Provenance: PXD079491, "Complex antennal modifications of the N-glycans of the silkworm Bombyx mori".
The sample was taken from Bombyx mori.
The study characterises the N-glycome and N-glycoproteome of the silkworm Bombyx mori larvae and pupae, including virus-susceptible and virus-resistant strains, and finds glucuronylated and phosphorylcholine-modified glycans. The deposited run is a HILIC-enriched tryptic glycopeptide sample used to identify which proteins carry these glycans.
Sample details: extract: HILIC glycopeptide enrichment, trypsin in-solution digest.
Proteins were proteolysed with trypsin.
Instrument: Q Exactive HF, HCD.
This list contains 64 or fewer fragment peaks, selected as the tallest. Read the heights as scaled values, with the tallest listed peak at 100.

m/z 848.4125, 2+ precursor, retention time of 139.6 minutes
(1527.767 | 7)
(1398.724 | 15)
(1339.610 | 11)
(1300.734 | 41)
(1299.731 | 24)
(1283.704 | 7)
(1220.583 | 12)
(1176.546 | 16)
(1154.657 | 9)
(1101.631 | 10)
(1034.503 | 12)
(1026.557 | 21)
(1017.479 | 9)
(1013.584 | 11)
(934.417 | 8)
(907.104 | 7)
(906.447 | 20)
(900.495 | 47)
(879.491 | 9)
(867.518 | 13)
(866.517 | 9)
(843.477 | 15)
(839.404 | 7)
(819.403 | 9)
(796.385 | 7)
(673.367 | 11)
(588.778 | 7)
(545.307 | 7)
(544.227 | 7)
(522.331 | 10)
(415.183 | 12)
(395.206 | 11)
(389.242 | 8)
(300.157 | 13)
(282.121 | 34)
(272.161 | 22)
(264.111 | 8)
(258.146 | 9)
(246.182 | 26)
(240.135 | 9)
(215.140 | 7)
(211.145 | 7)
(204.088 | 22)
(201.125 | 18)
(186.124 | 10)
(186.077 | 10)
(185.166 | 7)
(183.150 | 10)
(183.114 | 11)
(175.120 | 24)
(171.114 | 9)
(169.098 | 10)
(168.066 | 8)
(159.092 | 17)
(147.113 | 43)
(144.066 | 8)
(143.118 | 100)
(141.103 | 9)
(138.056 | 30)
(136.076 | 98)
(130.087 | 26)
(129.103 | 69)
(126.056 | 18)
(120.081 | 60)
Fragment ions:
| m/z | ion |
|---|---|
| 143.118 | a2 |
| 129.103 | y1-H2O |
| 120.081 | imm(F) |
| 147.113 | y1 |
| 130.087 | y1-NH3 |
| 906.447 | y8 |
| 159.092 | imm(W) |
| 1220.583 | y10 |
| 1034.503 | y9 |
| 171.114 | b2 |
| 1017.479 | y9-NH3 |
| 258.146 | y2-H2O |
| 389.242 | y3 |
Suggested sequence: IGFGTWQSSDEVLEK, probability 99%
Formula: C76H114N18O26
Calculated monoisotopic mass: 1694.8152 Da
Precursor error: -2.8 ppm
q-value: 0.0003
Protein: NADP-dependent oxidoreductase domain-containing protein (A0A8R2AHP3)
Species: Bombyx mori
Neutral mass: 1694.810 Da
Order not shown by the fragments: I1-G2, F3-T5, S8-V12, L13-E14